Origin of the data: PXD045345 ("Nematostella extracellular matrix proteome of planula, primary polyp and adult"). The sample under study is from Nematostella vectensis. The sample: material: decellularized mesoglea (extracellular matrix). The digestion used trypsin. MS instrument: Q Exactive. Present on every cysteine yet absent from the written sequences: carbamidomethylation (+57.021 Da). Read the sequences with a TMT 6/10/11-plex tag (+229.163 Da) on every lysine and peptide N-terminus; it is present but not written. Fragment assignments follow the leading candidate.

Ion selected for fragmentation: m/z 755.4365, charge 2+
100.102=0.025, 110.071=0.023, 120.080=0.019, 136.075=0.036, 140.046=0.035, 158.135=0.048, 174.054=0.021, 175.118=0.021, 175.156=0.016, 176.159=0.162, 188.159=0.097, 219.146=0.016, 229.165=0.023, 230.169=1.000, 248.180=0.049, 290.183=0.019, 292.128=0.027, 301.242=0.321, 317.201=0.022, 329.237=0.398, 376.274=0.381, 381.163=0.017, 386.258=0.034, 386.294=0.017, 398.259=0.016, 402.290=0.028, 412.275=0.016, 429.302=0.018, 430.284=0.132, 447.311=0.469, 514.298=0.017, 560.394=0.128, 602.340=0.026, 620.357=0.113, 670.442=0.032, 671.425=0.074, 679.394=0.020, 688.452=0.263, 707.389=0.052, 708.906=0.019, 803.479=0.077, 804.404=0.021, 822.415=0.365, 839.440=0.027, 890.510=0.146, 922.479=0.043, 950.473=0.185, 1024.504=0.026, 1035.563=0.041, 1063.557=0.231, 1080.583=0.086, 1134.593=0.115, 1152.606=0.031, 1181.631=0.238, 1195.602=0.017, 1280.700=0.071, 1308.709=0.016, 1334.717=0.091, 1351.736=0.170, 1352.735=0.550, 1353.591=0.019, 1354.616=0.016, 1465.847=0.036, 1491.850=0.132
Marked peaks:
* 376.274 = y1 +K
* 447.311 = y2 +A
* 560.394 = y3 +L
* 688.452 = y4 +Q
* 803.479 = y5 +D
* 890.510 = y6 +S
* 1080.583 = y7 +W[Trp->Kynurenin]
* 1181.631 = y8 +T
* 329.237 = b1 +V
* 430.284 = b2 +T
* 620.357 = b3 +W[Trp->Kynurenin]
* 707.389 = b4 +S
* 822.415 = b5 +D
* 950.473 = b6 +Q
* 1063.557 = b7 +L
* 1134.593 = b8 +A
* 429.302 = y2-18
* 670.442 = y4-18
* 671.425 = y4-17
* 412.275 = b2-18
* 804.404 = b5-18
* 301.242 = a1
* 402.290 = a2
* 679.394 = a4
* 922.479 = a6
* 1035.563 = a7
* 292.128 = TW[Trp->Kynurenin] internal
* 230.169 = tag ion
Call: VTW[Trp->Kynurenin]SDQLAK
Chance of being right: 0.90
PTMs: oxidation to kynurenine on W3
Elemental formula: C62[13C]8H114N14[15N]2O20
Calculated monoisotopic mass: 1508.8604 Da
Intensity explained: 72%
Backbone bonds with an ion: 8 of 8